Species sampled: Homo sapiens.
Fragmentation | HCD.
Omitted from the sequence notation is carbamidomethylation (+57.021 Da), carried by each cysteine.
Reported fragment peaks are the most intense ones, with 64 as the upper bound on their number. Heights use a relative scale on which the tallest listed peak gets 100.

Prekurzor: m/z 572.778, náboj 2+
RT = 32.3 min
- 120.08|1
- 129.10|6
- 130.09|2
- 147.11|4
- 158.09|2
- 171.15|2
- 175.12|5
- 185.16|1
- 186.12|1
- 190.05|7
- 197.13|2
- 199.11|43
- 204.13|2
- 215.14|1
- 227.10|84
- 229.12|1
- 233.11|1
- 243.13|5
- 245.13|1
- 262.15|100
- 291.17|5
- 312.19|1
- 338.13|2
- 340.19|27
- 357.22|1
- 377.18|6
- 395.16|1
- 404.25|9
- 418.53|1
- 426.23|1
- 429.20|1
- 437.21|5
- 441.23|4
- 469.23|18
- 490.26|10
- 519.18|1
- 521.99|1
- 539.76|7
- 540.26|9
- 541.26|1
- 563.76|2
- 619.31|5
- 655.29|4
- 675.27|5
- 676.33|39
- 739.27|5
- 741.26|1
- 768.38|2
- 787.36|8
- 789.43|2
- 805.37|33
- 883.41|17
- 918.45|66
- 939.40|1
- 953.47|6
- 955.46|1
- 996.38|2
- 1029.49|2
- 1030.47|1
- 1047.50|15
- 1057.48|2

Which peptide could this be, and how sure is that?
PELEGELDSR
Confidence in the match: near certain

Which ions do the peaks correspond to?
ion	m/z
y1-NH3	158.09
y1	175.12
a2	199.11
int EL-CO	215.14
b2	227.10
int LD	229.12
int EL	243.13
y2-NH3	245.13
y2	262.15
a3	312.19
b3	340.19
y3	377.18
int ELEG	429.20
a4	441.23
b4	469.23
y4	490.26
y5	619.31
b6	655.29
y6	676.33
b7	768.38
y7-H2O	787.36
y7	805.37
b8	883.41
y8	918.45
y9-H2O	1029.49
y9-NH3	1030.47
y9	1047.50

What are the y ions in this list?
y1, y2, y3, y4, y5, y6, y7, y8 and y9.

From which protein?
Anaphase-promoting complex subunit 2 (ANAPC2, Q9UJX6), residues 197 to 206.

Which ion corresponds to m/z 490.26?
Assignment for m/z 490.26: y4, i.e. the last 4 residues (LDSR), charge 1+.

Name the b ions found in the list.
b2, b3, b4, b6, b7 and b8.